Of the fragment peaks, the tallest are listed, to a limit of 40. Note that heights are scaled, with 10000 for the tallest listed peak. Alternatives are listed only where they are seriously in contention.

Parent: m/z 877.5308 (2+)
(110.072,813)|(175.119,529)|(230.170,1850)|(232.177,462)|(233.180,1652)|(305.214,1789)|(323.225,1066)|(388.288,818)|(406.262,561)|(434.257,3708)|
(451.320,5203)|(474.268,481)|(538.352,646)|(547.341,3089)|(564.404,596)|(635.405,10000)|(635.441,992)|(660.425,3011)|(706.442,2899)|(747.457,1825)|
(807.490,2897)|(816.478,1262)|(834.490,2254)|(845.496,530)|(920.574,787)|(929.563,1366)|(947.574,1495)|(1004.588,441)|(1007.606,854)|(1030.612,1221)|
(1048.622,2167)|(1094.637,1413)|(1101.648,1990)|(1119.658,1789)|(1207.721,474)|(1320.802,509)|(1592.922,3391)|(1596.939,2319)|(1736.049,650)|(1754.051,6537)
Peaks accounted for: 635.405 (y3), 1754.051 (prec), 451.320 (y1), 434.257 (b1), 547.341 (b2), 660.425 (b3), 706.442 (y4), 807.490 (y5), 834.490 (b5), 1048.622 (b7), 1101.648 (b8-H2O), 747.457 (b4), 305.214 (tag ion), 1119.658 (b8), 947.574 (b6), 1094.637 (y8), 929.563 (b6-H2O), 816.478 (b5-H2O), 1030.612 (b7-H2O), 1007.606 (y7), 920.574 (y6), 538.352 (y2), 406.262 (a1), 1320.802 (y10), 1207.721 (y9)
Candidates: {"[TMTpro]-ELLSSITAPSK[TMTpro]": "firm"}
Molecular formula: C66[13C]14H138N14[15N]4O24; Error: -0.7 ppm; Intensity explained: 78%; Source protein: Pigment epithelium-derived factor (SERPINF1, A0A9F2REC2)

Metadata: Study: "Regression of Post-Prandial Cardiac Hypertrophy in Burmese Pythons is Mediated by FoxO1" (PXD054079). Source organism: Python bivittatus. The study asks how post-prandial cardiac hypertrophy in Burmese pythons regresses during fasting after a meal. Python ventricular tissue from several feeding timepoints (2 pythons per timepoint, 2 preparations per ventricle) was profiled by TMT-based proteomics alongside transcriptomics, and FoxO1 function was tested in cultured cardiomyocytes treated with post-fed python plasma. The sample: material: heart ventricle tissue; mixed: pooled feeding timepoints (TMT multiplex). Peptides were generated by digestion with trypsin. Acquisition instrument: Q Exactive HF-X. The peak lists were processed by MaxQuant, which moves fragments of known charge to their 1+ m/z.